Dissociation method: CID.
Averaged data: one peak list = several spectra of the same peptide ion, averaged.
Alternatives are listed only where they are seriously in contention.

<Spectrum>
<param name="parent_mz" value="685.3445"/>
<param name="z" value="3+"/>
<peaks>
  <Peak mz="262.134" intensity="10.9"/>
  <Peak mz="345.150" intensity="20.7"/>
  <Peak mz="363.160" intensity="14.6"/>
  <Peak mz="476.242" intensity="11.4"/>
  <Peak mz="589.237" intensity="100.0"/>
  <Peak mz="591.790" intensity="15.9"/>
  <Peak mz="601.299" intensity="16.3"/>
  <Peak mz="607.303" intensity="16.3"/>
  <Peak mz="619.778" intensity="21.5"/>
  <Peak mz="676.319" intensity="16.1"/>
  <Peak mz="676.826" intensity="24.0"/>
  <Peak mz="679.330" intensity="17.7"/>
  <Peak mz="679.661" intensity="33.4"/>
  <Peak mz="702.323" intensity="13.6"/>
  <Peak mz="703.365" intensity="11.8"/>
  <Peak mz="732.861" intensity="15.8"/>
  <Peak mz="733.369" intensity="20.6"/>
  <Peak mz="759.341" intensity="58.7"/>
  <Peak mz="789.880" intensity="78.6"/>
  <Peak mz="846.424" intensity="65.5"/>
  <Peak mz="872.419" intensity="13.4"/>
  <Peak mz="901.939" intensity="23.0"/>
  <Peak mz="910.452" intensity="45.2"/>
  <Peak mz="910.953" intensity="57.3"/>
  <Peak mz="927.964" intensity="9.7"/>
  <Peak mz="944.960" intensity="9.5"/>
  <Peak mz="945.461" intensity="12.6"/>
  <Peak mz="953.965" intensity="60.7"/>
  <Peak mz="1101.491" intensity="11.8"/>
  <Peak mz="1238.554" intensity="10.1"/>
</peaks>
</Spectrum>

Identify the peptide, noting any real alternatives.
FSQINLLHNDLGLPDDDK, 0.99

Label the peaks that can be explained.
y2 = 262.134 | b3-H2O = 345.150 | b3 = 363.160 | b4 = 476.242 | y5 = 589.237 | b10++ = 591.790 | y16+++ = 607.303 | y11++ = 619.778 | y12++ = 676.319 | y12++ isotope = 676.826 | precursor-H2O+++ = 679.330 | precursor-NH3+++ = 679.661 | y6 = 702.323 | b6 = 703.365 | y13++ = 732.861 | y13++ isotope = 733.369 | y7 = 759.341 | y14++ = 789.880 | y15++ = 846.424 | y8 = 872.419 | y16-NH3++ = 901.939 | y16++ = 910.452 | y16++ isotope = 910.953 | y17-H2O++ = 944.960 | y17-H2O++ isotope = 945.461 | y17++ = 953.965 | y10 = 1101.491 | y11 = 1238.554